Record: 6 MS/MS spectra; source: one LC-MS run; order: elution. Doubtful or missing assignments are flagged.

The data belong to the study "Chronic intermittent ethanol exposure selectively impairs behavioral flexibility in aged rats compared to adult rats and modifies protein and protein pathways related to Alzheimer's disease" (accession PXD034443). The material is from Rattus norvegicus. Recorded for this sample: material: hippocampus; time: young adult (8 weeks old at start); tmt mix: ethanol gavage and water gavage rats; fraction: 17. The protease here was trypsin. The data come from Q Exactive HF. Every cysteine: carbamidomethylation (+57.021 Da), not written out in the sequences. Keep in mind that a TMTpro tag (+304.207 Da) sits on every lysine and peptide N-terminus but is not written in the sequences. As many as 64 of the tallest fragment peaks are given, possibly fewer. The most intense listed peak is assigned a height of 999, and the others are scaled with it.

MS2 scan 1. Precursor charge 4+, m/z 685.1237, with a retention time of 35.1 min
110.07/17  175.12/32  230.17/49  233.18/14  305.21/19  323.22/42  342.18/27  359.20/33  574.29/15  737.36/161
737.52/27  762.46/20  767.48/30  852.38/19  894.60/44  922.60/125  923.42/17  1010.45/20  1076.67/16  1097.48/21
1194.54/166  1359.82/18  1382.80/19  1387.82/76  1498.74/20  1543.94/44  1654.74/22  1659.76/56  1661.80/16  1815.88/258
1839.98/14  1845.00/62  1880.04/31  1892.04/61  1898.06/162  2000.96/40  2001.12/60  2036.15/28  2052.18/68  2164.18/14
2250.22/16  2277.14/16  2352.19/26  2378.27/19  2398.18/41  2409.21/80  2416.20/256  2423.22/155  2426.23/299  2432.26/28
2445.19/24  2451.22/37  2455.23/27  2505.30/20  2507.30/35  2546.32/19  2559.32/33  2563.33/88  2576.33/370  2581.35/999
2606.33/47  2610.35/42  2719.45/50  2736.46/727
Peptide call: no reliable match

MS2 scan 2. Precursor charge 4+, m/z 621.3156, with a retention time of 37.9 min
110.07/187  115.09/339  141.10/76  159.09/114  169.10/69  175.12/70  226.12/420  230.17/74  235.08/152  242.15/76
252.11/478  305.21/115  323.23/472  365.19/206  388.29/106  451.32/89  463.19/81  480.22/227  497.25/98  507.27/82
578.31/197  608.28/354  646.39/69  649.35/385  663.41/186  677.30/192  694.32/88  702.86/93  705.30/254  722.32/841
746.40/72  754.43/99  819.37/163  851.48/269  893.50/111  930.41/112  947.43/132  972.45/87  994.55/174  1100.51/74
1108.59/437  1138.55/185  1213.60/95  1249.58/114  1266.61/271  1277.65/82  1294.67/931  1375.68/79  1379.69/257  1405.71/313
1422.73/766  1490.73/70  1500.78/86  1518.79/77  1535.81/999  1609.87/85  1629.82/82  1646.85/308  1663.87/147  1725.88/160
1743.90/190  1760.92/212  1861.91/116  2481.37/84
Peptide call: no reliable match

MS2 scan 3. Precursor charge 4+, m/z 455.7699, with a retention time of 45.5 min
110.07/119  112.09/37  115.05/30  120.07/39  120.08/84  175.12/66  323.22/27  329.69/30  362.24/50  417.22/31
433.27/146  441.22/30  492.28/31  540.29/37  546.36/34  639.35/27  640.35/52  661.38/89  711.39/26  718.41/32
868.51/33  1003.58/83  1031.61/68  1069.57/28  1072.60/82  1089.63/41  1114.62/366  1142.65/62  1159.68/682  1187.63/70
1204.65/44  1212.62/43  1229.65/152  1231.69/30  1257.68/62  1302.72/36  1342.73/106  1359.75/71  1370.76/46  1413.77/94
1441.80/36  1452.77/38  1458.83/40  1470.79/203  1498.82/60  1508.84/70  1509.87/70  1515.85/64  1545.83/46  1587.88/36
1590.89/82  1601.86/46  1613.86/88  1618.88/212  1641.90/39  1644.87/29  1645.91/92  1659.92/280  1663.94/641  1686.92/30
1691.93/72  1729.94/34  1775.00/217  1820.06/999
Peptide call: unknown

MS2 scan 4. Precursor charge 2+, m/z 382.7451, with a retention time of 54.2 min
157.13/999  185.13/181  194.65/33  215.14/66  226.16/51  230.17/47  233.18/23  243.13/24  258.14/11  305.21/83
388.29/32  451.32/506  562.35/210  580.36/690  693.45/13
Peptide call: unidentified

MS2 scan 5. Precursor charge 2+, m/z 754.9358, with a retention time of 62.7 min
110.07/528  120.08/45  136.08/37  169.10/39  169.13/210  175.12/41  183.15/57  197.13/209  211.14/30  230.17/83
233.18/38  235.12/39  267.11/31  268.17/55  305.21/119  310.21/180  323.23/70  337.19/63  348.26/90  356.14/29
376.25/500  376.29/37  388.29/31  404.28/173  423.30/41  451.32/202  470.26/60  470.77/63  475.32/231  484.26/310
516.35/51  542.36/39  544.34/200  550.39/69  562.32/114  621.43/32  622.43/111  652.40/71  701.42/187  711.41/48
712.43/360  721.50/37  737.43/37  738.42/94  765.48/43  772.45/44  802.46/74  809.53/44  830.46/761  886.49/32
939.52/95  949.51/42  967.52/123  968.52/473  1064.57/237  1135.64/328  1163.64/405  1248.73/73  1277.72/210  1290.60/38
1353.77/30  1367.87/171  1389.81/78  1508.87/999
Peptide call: unknown

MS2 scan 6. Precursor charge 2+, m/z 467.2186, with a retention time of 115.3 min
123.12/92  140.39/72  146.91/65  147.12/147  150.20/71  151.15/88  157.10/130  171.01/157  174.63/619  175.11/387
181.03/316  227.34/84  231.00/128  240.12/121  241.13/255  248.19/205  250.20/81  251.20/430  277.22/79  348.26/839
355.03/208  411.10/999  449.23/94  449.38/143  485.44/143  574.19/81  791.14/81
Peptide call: no confident match